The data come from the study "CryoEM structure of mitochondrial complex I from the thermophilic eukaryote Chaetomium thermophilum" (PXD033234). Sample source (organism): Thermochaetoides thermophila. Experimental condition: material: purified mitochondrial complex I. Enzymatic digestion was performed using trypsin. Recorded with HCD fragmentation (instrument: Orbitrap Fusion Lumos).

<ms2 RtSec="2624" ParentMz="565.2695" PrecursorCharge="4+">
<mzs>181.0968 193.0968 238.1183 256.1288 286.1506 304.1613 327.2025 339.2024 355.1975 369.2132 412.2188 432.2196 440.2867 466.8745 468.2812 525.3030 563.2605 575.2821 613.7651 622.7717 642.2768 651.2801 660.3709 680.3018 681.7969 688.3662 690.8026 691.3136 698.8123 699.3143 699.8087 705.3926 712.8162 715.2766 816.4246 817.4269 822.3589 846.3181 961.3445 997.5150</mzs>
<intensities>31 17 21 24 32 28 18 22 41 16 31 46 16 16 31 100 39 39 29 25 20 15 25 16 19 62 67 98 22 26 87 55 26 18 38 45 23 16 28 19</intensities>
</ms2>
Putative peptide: IPSAVGYQPTLAVDMGAMQER + an aluminium ion in place of three protons (+23.958 Da) (site open) [fairly confident]
Protein match: ATP synthase subunit beta (CTHT_0006240, G0RYC9); Location: 317-337; Organism: Chaetomium thermophilum; Neutral mass: 2257.049 Da
Peak assignments: 525.3030 b6+, 691.3136 y6+, 688.3662 b7+, 432.2196 y3+, 355.1975 internal PSAV, 563.2605 y4+, 575.2821 internal PSAVGY, 816.4246 b8+, 286.1506 y2-H2O+, 412.2188 internal PSAVG, 468.2812 b5+, 613.7651 y11-H2O++, 304.1613 y2+, 961.3445 y8+, 712.8162 y13-H2O++, 660.3709 a7+, 622.7717 y11++, 256.1288 internal PSA, 822.3589 y7+, 238.1183 internal PSA-H2O, 369.2132 b4+, 440.2867 a5+